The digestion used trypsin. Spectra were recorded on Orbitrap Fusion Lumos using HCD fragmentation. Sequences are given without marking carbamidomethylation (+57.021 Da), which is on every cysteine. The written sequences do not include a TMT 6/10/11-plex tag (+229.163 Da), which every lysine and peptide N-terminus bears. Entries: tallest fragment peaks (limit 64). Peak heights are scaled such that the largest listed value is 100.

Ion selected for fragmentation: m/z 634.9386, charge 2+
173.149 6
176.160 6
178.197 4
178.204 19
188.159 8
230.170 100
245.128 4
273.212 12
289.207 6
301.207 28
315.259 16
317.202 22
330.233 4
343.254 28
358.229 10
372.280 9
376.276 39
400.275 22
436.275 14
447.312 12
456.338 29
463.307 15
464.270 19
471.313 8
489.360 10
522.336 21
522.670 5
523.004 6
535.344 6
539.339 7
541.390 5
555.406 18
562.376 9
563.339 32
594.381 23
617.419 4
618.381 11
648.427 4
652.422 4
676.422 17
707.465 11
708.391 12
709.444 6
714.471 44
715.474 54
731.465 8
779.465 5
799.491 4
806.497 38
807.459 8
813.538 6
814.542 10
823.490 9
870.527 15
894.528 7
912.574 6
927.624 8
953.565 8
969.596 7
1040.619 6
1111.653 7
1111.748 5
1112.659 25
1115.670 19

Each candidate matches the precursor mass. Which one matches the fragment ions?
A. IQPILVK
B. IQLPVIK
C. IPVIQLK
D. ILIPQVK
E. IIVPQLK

Answer E: IIVPQLK.

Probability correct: 0.98
Fragment assignments: 376.276 is y1 +K | 489.360 is y2 +L | 617.419 is y3 +Q | 714.471 is y4 +P | 813.538 is y5 +V | 343.254 is b1 +I | 456.338 is b2 +I | 555.406 is b3 +V | 315.259 is a1 | 230.170 is tag ion
Likely co-fragmented peptide: AVYIFAK [z=2] - 400.275 is b2 | 447.312 is y2 | 563.339 is b3 | 594.381 is y3 | 676.422 is b4 | 707.465 is y4 | 823.490 is b5 | 870.527 is y5 | 894.528 is b6 | 969.596 is y6